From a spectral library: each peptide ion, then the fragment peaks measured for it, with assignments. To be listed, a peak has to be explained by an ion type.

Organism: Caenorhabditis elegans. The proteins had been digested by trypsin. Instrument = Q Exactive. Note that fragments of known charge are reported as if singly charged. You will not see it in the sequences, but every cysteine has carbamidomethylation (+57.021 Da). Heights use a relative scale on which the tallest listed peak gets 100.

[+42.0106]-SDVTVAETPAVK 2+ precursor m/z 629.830
141.102	1	PA-CO internal
147.113	10	y1
169.097	9	PA internal
171.113	3	VA internal
173.128	11	VT-CO internal
183.113	7	VT-H2O internal
187.108	14	DV-CO internal
201.086	2	AE internal
201.123	12	VT internal
215.103	4	DV internal
227.066	39	b2-H2O
245.076	8	b2
246.181	10	y2
268.165	12	PAV internal
270.144	4	TPA internal
302.133	3	AET internal
316.150	39	a3
317.215	4	y3
344.145	35	b3
369.213	4	TPAV internal
396.261	1	y4-H2O
399.187	3	AETP internal
401.203	3	TVAE internal
414.270	88	y4
427.182	97	b4-H2O
445.192	39	b4
497.305	3	y5-H2O
515.318	31	y5
526.250	30	b5-H2O
544.259	4	b5
615.297	3	b6
626.352	3	y6-H2O
644.361	25	y6
697.385	8	y7-H2O
715.397	100	y7
796.452	3	y8-H2O
814.466	53	y8
897.506	5	y9-H2O
915.514	75	y9
Probability correct: 99%

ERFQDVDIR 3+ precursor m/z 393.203
158.092	4	y1-NH3
175.119	23	y1
201.123	8	DI-CO internal
229.118	2	DI internal
268.140	11	b2-H2O
269.122	6	b2-NH3
271.175	3	y2-NH3
276.135	1	FQ internal
286.151	7	b2
288.203	100	y2
329.652	1	b5-H2O++
385.221	1	y3-H2O
386.204	2	y3-NH3
391.160	1	FQD internal
403.229	55	y3
415.208	17	b3-H2O
432.235	16	RFQ internal
433.224	4	b3
502.298	7	y4
533.281	2	a4
543.266	12	b4-H2O
547.263	1	RFQD internal
561.276	5	b4
617.324	10	y5
658.293	13	b5-H2O
659.283	12	b5-NH3
676.304	35	b5
Probability correct: 99%

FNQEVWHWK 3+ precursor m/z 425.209
147.113	38	y1
159.091	100	immonium W
245.091	13	b2-NH3
262.118	14	b2
333.192	88	y2
372.150	7	NQE internal
423.210	10	VWH internal
470.249	53	y3
497.750	26	y7-H2O++
498.245	42	y7-NH3++
552.260	7	EVWH internal
656.332	81	y4
755.400	62	y5
884.439	18	y6
Probability correct: 99%

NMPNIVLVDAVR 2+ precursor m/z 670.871
175.118	6	y1
218.095	24	a2
246.090	6	b2
325.185	28	PNI internal
345.225	15	y3
424.252	6	PNIV internal
460.253	3	y4
559.321	19	y5
771.471	66	y7
884.551	21	y8
998.598	13	y9
1095.653	100	y10
Probability correct: 99%

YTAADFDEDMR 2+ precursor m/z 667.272
175.118	13	y1
237.123	60	a2
244.130	4	TAA internal
247.107	56	b2-H2O
265.119	14	b2
306.158	63	y2
318.143	33	b3-H2O
550.227	13	y4
665.258	13	y5
812.322	51	y6
927.355	47	y7
998.386	47	y8
1069.424	100	y9
1170.470	11	y10
Probability correct: 99%